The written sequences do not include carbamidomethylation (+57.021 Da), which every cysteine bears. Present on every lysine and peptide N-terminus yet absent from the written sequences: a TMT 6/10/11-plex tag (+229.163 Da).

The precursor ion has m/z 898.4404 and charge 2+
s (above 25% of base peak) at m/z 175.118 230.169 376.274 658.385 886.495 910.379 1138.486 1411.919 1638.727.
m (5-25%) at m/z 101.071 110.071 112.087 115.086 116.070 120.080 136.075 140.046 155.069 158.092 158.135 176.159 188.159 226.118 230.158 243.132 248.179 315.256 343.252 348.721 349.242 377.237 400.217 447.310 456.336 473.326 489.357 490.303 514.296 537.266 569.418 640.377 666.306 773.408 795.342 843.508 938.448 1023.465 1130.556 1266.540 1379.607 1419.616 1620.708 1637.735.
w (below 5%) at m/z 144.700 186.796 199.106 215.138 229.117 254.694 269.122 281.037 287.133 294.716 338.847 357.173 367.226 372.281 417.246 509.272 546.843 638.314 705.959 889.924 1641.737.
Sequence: FCEEDIDQILER - very high
Chemical formula: C74[13C]4H123N18[15N]O27S; Error: +0.1 ppm; Explained intensity: 52%; Bond coverage: 10 of 11; Species: Nematostella vectensis
Fragment matches:
m/z 175.118: y1+
m/z 417.246: y3+
m/z 658.385: y5+
m/z 773.408: y6+
m/z 886.495: y7+
m/z 1130.556: y9+
m/z 1419.616: y11+
m/z 377.237: b1+
m/z 537.266: b2+
m/z 666.306: b3+
m/z 795.342: b4+
m/z 910.379: b5+
m/z 1023.465: b6+
m/z 1138.486: b7+
m/z 1266.540: b8+
m/z 1379.607: b9+
m/z 158.092: y1-NH3+
m/z 287.133: y2-NH3+
m/z 400.217: y3-NH3+
m/z 640.377: y5-H2O+
m/z 349.242: a1+
m/z 509.272: a2+
m/z 638.314: a3+
m/z 889.924: p-NH3++
m/z 357.173: int IDQ
m/z 101.071: imm Q
m/z 112.087: imm R-NH3
m/z 120.080: imm F
m/z 230.169: tag ion

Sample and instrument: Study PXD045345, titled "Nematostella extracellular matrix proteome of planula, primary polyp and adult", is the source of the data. The sample comes from Nematostella vectensis. Conditions of this sample: material: decellularized mesoglea (extracellular matrix). The protease used was trypsin. Run on Q Exactive.